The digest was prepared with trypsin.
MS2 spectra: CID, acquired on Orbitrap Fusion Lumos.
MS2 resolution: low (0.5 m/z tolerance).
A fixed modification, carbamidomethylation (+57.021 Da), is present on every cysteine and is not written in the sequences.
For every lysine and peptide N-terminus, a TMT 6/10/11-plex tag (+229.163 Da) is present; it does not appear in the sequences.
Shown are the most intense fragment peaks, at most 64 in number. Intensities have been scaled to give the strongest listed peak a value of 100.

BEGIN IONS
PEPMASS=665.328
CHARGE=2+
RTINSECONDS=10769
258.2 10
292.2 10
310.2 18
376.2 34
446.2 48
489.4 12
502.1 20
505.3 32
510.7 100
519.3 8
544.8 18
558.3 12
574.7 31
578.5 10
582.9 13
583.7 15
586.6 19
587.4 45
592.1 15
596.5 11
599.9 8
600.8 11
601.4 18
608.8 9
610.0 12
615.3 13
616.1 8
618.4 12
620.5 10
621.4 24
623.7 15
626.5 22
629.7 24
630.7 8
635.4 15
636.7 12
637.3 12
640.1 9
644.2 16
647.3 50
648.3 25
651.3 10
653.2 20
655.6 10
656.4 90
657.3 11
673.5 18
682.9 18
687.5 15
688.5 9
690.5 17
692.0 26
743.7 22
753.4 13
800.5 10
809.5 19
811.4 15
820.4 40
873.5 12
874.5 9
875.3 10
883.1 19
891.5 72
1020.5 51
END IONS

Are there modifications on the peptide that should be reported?
No modifications to list.

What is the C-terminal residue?
It is tyrosine (Y).

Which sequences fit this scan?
{"NITDFAEQY": "99%"}

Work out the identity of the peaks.
y2-H2O 292.2; y2 310.2; b3 558.3; p-H2O 2+ 656.4; b4 673.5; b5 820.4; b6-H2O or y7 873.5; b6 891.5; b7 1020.5